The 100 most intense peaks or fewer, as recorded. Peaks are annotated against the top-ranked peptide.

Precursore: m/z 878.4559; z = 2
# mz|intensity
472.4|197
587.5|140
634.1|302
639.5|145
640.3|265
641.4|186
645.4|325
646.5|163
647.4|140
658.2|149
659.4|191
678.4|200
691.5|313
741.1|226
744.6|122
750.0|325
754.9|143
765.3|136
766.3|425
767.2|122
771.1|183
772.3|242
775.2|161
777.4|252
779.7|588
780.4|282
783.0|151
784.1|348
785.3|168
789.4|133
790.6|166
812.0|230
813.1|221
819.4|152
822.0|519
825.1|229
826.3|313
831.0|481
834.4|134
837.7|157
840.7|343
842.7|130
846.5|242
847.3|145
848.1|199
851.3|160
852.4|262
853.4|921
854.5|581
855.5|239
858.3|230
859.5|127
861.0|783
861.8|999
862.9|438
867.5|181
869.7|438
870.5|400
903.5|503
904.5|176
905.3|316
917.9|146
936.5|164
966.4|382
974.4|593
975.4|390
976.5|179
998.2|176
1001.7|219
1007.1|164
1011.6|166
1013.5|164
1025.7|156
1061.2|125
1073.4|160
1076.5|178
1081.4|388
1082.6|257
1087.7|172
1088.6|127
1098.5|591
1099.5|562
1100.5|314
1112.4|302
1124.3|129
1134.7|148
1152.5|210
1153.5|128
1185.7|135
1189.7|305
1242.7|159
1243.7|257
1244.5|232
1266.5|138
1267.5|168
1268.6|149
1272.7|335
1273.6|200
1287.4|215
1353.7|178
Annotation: y5 at 645.4, y8 at 1001.7, y9 at 1098.5, y10 at 1185.7, y11 at 1242.7, y13^2+ at 779.7, b6 at 658.2, b6-18 at 640.3, precursor-18^2+ at 869.7, y5 isotope at 646.5
Likeliest peptide: VVWEGSPEQVQLTQR, 90%
Modified residues: none | Calculated mass: 1754.8951 Da | Error: +1.2 ppm | Explained intensity: 12% | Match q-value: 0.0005 | Taxon: Ceratopteris richardii | Neutral mass: 1754.897 Da | Order taken from the database: W3-E4, E8-V10, Q11-R15

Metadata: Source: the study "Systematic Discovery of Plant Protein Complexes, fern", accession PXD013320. The sample was prepared from Ceratopteris richardii. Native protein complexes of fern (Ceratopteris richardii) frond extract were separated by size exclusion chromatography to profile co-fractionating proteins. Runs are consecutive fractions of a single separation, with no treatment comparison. Frozen fronds powdered, extracted in Tris/NaCl/NP40 buffer, fractionated by SEC (BioSep SEC-s4000), SP3 bead digestion with trypsin, C18 desalting, Orbitrap Fusion data-dependent CID, 75 min gradient. Enzyme used for proteolysis: trypsin. Measured on Orbitrap Fusion. Fragment tolerance: 0.5 m/z.